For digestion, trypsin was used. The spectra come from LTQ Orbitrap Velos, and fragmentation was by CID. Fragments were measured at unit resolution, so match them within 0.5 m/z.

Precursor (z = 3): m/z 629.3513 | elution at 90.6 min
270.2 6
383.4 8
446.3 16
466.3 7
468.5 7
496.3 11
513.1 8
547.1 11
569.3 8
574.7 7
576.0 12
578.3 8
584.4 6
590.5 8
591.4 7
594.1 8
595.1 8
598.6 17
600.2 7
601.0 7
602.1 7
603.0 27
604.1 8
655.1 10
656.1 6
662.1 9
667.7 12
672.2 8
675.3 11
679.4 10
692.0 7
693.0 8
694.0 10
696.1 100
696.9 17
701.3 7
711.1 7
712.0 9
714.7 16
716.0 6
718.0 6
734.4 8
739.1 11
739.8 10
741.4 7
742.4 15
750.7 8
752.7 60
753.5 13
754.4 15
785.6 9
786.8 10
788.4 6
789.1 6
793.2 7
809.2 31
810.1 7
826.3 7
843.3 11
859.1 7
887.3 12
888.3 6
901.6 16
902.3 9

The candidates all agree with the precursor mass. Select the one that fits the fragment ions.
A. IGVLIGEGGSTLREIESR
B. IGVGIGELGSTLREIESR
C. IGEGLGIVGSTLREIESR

The answer is A, IGVLIGEGGSTLREIESR. Totals of matched b and y ions: 14 for A, 8 for B and 6 for C.

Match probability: 0.99
Identified fragments:
  696.1 y13++
  752.7 y14++
  809.2 y15++
  603.0 y11++
  887.3 y17++
  667.7 y12++
  496.3 b5
  902.3 y7
  383.4 b4 or y10+++
  692.0 b14++
  270.2 b3